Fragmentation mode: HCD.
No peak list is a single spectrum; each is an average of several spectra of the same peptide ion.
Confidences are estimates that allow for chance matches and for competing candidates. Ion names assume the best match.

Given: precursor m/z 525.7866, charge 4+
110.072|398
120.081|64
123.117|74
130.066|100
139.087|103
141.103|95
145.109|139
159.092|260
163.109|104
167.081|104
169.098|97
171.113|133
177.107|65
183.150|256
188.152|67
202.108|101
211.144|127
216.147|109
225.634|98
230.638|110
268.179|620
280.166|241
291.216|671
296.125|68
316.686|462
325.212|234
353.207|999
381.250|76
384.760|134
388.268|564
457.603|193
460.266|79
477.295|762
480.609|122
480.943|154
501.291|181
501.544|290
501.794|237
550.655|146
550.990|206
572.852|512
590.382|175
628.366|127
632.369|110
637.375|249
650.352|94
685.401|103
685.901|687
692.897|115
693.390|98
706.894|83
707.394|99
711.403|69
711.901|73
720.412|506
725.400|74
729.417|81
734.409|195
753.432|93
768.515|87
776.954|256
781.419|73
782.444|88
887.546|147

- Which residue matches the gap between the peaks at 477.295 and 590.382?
  The observed gap, 113.087, agrees with the residue mass of leucine or isoleucine (L/I), 113.084.

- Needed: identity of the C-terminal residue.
  Lysine, i.e. K.

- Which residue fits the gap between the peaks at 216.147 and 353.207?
  The step is 137.060; histidine (H) has residue mass 137.059 and matches it.

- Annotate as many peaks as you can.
  291.216 y1 | 477.295 y2 | 590.382 y3 | 887.546 y6 | 572.852 y8^2+ | 637.375 y9^2+ | 685.901 y10^2+ | 457.603 y10^3+ | 216.147 b1 | 353.207 b2 | 177.107 b2^2+ | 225.634 b3^2+ | 460.266 y2-NH3 | 230.638 y2-NH3^2+ | 628.366 y9-H2O^2+ | 720.412 y11-H3PO4^2+ | 776.954 y12-H3PO4^2+ | 632.369 b5-H3PO4 | 316.686 b5-H3PO4^2+ | 729.417 b6-H3PO4 | 650.352 b11-H3PO4^2+ | 706.894 b12-H3PO4^2+ | 188.152 a1 | 325.212 a2 | 501.291 prec-H3PO4^4+ | 183.150 internal-PL-CO | 211.144 internal-PL | 110.072 imm. H | 159.092 imm. W | 145.109 intact tag | 501.544 prec-H3PO4^4+ iso1 | 501.794 prec-H3PO4^4+ iso2 | 707.394 b12-H3PO4^2+ iso1

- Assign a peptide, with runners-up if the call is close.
  (+144.10)-AHPLS(+79.97)PETRPSLLWK(+144.10), secure